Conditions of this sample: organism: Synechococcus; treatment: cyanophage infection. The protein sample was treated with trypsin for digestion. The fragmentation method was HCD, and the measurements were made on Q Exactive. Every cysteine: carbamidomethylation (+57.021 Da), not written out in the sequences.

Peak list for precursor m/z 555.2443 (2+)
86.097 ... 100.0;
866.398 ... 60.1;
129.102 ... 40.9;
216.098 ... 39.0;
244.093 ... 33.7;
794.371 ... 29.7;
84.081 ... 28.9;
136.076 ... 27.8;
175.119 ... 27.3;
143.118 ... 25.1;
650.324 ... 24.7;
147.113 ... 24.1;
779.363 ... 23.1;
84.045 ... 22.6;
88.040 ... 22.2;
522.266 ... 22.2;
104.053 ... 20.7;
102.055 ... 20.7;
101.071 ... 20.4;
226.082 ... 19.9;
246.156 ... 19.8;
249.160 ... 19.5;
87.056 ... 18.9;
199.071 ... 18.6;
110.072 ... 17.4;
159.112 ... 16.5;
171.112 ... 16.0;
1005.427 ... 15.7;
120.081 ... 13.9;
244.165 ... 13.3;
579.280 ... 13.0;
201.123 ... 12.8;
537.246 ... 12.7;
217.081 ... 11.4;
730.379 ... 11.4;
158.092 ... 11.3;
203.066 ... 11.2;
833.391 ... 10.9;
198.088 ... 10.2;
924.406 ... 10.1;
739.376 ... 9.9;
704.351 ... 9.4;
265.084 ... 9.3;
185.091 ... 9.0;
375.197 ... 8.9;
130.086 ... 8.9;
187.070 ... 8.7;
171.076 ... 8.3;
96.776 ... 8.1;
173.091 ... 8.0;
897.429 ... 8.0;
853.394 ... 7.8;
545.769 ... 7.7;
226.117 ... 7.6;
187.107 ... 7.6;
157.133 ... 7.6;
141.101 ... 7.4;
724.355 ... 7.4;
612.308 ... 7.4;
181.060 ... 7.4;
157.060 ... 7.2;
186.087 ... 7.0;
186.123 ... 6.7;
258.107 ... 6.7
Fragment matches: 175.119 is y1, 246.156 is y2, 375.197 is y3, 522.266 is y4, 650.324 is y5, 779.363 is y6, 866.398 is y7, 244.093 is b2, 158.092 is y1-NH3, 226.082 is b2-H2O, 87.056 is a1, 216.098 is a2, 84.045 is imm. E-H2O, 101.071 is imm. Q, 102.055 is imm. E, 120.081 is imm. F
Proposed peptide: NESEQFEAR 99%
Mods: none
Chemical formula: C45H68N14O19
Precursor error: -4.0 ppm
Matched intensity: 35%
Backbone bonds with an ion: 7 of 8
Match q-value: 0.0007
Measured neutral mass: 1108.474 Da
Residues the ladder does not order: N1-E2